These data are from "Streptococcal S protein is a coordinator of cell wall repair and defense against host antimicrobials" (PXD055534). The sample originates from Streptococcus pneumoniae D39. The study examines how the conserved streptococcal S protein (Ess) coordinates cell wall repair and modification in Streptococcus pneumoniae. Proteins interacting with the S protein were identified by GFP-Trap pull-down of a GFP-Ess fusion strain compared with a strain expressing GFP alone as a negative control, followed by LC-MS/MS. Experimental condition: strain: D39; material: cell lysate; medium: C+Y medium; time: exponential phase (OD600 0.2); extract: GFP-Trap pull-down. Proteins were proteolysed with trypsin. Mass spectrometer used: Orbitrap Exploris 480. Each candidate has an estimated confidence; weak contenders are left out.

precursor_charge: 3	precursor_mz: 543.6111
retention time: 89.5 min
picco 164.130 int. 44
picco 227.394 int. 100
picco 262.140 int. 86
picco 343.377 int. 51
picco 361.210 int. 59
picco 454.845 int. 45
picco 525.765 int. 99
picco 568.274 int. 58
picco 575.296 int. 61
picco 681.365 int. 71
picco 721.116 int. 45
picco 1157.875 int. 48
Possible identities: {"ITSHELLEMDVVDK": "fairly confident, 90%"}
PTMs: none | Elemental formula: C70H117N17O25S | Calculated monoisotopic mass: 1627.8127 Da | Mass error: -0.8 ppm | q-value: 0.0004 | Protein's organism: Streptococcus pneumoniae | Stretches of unproven order: I1-E5, L7-M9, D10-V11, D13-K14
What each peak is: {"262.14": "y2", "361.21": "y3", "568.27": "b5", "575.30": "y5", "681.37": "b6"}